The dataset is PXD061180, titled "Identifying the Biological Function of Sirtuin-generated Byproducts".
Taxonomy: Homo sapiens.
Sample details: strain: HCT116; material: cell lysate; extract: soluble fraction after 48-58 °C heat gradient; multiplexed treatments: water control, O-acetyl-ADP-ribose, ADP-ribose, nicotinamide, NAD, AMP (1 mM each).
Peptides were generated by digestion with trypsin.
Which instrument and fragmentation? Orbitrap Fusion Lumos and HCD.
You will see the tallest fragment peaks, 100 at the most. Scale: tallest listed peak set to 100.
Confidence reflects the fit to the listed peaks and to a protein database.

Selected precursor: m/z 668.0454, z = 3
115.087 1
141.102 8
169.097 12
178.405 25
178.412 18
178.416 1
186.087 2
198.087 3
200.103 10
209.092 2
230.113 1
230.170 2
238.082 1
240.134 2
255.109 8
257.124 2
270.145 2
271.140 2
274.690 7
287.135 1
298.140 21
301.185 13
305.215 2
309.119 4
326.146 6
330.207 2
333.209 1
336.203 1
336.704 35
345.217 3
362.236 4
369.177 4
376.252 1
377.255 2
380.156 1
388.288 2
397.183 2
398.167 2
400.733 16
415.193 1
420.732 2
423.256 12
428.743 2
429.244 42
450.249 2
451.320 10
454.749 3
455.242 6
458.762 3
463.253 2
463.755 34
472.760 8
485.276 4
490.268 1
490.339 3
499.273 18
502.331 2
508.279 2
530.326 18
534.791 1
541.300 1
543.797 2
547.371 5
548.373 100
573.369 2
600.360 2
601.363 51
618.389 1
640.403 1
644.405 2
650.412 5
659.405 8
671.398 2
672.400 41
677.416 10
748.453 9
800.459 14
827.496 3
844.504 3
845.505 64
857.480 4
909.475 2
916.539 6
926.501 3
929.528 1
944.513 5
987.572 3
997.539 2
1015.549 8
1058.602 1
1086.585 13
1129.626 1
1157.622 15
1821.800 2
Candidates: {"(tmtpro)-GPAAAQGSAAAPAEPK(tmtpro)": "confident"}
Chemical formula: C75[13C]14H146N20[15N]4O27
Error: +0.2 ppm
Explained intensity: 61%
Backbone bonds with an ion: 14 of 15
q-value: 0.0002
Protein match: Ubiquilin-2 (UBQLN2, Q9UHD9)
Species: Homo sapiens
Peak labels: {"y2": 548.373, "y5": 845.505, "b4": 601.363, "b5": 672.400, "int(PAE)": 298.140, "b3": 530.326, "b11": 1157.622, "b6": 800.459, "b10": 1086.585, "int(PA)": 169.097, "y5^2": 423.256, "y1": 451.320, "y3": 677.416, "int(AQ)": 200.103, "y4": 748.453, "y3-H2O": 659.405, "int(PA-CO)": 141.102, "b9": 1015.549, "y2^2": 274.690, "y6": 916.539, "b8": 944.513, "b7": 857.480, "b1": 362.236, "int(APAE)": 369.177, "b8-H2O": 926.501, "y7": 987.572, "y5-H2O": 827.496, "a4": 573.369, "tag ion": 305.215, "b9-H2O": 997.539, "y3-H2O^2": 330.207, "int(AAQ)": 271.140, "int(QG)": 186.087, "a5": 644.405, "a3": 502.331, "int(PAA)": 240.134, "int(AQG)": 257.124, "a11": 1129.626, "int(GSAA)": 287.135, "int(SAA)": 230.113}